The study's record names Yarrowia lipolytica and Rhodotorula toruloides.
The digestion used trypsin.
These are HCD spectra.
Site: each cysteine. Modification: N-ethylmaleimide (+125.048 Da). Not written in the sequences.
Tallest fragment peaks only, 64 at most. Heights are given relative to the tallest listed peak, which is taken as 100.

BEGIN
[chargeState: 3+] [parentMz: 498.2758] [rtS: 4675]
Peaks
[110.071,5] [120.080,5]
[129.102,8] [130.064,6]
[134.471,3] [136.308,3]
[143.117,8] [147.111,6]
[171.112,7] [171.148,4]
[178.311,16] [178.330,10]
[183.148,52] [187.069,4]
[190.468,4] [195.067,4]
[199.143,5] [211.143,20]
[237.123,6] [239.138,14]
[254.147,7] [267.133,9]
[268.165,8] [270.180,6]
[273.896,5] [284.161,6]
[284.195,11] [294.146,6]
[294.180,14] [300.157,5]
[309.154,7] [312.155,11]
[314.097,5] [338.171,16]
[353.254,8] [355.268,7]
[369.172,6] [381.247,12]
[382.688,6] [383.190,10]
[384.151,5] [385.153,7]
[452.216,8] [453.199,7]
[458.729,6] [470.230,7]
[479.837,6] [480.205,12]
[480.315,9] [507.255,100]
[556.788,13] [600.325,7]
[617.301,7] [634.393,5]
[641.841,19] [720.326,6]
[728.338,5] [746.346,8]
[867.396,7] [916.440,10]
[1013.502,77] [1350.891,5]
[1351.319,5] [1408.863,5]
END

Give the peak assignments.
y9(2+) 507.255; y9 1013.502; a2 183.148; b2 211.143; y12(2+) 641.841; y2 294.180; y10(2+) 556.788; b4 381.247; int. LGL 284.195; y8 916.440; b5 480.315; b3 268.165; a4 353.254; y6 746.346; y1-H2O 129.102; int. LG-CO 143.117; y5 617.301; int. LG 171.112; int. VPG 254.147; y5(2+) 309.154; b12(2+) 600.325; y1 147.111; int. GLV 270.180; y8(2+) 458.729; F immonium 120.080; b7 634.393; y6-H2O 728.338; H immonium 110.071; int. GLE 300.157; int. GE 187.069

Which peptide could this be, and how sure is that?
PLGLVPGLEHGEFK
Probability: 0.99

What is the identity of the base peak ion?
The identity of the m/z 507.255 peak is y9(2+): the last 9 residues (PGLEHGEFK), charge 2+.